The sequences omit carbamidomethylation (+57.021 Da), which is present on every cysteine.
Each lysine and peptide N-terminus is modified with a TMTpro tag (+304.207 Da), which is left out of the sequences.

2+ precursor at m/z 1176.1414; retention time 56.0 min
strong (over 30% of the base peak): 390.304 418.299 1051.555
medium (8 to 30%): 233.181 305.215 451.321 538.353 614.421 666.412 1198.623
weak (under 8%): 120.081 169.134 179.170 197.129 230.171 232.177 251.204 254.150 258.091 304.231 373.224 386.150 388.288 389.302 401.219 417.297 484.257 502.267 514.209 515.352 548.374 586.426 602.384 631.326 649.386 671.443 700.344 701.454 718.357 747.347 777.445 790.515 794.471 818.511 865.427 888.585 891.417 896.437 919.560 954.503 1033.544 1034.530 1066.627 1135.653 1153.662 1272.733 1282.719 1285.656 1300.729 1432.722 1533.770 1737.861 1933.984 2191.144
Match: LPVGFTFSFPCQQSK (99%)
Modified residues: only the fixed ones
Chemical formula: C97[13C]14H169N21[15N]4O28S
Explained intensity: 84%
Backbone bonds with an ion: 14 of 14
Organism: Homo sapiens
Measured neutral mass: 2350.268 Da
Fragment matches:
| m/z | ion |
|---|---|
| 418.299 | b1 |
| 1051.555 | y6 |
| 390.304 | a1 |
| 305.215 | intact tag |
| 538.353 | y2 |
| 451.321 | y1 |
| 614.421 | b3 |
| 1198.623 | y7 |
| 666.412 | y3 |
| 1285.656 | y8 |
| 515.352 | b2 |
| 671.443 | b4 |
| 586.426 | a3 |
| 1933.984 | y14 |
| 818.511 | b5 |
| 1153.662 | b8 |
| 794.471 | y4 |
| 919.560 | b6 |
| 790.515 | a5 |
| 1034.530 | y6-NH3 |
| 1282.719 | b9-H2O |
| 954.503 | y5 |
| 254.150 | internal-PVG |
| 386.150 | internal-PCQ |
| 649.386 | y3-NH3 |
| 514.209 | internal-PCQQ |
| 169.134 | internal-PV-CO |
| 1432.722 | y9 |
| 1066.627 | b7 |
| 777.445 | y4-NH3 |
| 1533.770 | y10 |
| 1300.729 | b9 |
| 1135.653 | b8-H2O |
| 401.219 | internal-PVGF |
| 1737.861 | y12 |
| 197.129 | internal-PV |
| 258.091 | internal-PC |
| 120.081 | immonium F |
| 502.267 | internal-PVGFT |
| 1272.733 | a9 |
| 1033.544 | y6-H2O |

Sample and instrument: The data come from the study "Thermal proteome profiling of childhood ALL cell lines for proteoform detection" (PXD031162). organism=Homo sapiens. The sample: material: cells; health: childhood B cell precursor acute lymphoblastic leukemia; extract: soluble protein after heat treatment; fraction: 56. The peptides result from digestion with trypsin. Acquisition details: instrument Q Exactive HF, fragmentation HCD.